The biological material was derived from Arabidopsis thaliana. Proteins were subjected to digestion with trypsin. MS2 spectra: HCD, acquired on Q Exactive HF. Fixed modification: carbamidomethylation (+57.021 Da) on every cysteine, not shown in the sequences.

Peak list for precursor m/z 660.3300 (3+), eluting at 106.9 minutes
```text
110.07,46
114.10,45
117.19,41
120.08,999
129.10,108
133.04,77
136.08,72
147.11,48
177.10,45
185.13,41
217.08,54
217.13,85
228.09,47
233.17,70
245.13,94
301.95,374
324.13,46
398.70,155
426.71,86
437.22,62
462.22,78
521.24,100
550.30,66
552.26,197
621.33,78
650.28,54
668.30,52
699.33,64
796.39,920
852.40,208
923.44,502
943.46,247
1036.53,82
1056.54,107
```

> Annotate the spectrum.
{"y(1)": 147.11, "y(4)": 552.26, "y(5)": 699.33, "y(6)": 796.39, "y(6)^2": 398.70, "y(7)": 943.46, "y(8)": 1056.54, "b(3)": 324.13, "b(4)": 437.22, "b(5)": 550.30, "b(6)": 621.33, "b(8)": 852.40, "b(8)^2": 426.71, "b(9)": 923.44, "b(9)^2": 462.22, "b(10)": 1036.53, "y(1)-H2O": 129.10, "int IA": 185.13, "int FP-CO": 217.13, "int FP": 245.13, "int PFFE": 521.24, "int PFFEE": 650.28, "imm(H)": 110.07, "imm(F)": 120.08, "imm(C(cam))": 133.04}

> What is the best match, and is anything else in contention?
{"EGHIIACAALFPFFEEK": "99%"}

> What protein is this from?
Probable amino-acid acetyltransferase NAGS1, chloroplastic (NAGS1, Q84JF4), residues 493 to 509.

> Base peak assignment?
m/z 120.08 is imm(F): the immonium ion of phenylalanine.